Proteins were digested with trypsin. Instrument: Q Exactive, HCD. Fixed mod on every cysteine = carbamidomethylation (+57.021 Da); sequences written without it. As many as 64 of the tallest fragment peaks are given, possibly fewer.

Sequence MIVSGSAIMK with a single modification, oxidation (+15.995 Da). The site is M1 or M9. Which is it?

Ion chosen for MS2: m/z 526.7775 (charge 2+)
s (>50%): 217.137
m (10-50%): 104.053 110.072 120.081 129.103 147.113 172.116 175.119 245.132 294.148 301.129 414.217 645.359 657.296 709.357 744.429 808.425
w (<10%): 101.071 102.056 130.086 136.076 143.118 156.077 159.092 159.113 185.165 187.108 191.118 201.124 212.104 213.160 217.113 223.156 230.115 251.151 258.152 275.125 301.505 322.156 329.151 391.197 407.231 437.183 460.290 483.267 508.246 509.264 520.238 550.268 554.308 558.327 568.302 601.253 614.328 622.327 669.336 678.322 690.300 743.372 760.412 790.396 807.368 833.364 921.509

Fits M9, not M1: b2+ at 245.132, y7+ at 709.357 and y8+ at 808.425. The modification is on M9: MIVSGSAIM(ox)K.

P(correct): 99%
Ion assignments: 217.137 -> a2+, 245.132 -> b2+, 808.425 -> y8+, 709.357 -> y7+, 744.429 -> y8-CH4SO+, 104.053 -> imm(M), 645.359 -> y7-CH4SO+, 129.103 -> y1-H2O+, 147.113 -> y1+, 294.148 -> y2+, 622.327 -> y6+, 130.086 -> y1-NH3+, 185.165 -> internal-IV-CO, 558.327 -> y6-CH4SO+, 159.113 -> internal-VS-CO, 213.160 -> internal-IV, 921.509 -> y9+, 407.231 -> y3+, 187.108 -> internal-VS